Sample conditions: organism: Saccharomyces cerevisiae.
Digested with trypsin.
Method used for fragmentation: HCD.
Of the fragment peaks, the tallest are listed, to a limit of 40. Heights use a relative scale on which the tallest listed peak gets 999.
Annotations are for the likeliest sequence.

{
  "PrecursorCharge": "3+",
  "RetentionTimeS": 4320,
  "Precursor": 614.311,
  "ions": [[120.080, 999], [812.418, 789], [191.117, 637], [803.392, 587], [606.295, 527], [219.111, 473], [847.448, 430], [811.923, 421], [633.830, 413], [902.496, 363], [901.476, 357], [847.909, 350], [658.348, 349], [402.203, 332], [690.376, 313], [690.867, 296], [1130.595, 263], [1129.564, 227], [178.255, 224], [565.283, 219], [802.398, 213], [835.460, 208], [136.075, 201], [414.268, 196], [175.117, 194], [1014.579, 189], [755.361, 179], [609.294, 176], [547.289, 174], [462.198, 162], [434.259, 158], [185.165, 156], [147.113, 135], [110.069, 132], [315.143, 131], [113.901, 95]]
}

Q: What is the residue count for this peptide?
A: 17 residues.

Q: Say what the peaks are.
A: imm(H) at 110.07, imm(F) at 120.08, y1 at 147.11, a2 at 191.12, b2 at 219.11, b3-H2O at 315.14, y4 at 434.26, b4 at 462.20, y12++ at 633.83, y6 at 658.35, y13++ at 690.38, y15-NH3++ at 803.39, y15++ at 811.92, y15++ 13C at 812.42, b16++ at 847.91, y9 at 901.48, y11 at 1129.56

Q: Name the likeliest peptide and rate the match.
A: FANEIHDIGSVSHSLSK
Confidence: 99%

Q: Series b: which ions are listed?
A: b2, b4 and b16.

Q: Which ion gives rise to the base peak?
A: At m/z 120.080: imm(F), corresponding to the immonium ion of phenylalanine.

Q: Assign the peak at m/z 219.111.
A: It is b2 at m/z 219.111: the first 2 residues (FA), charge 1+.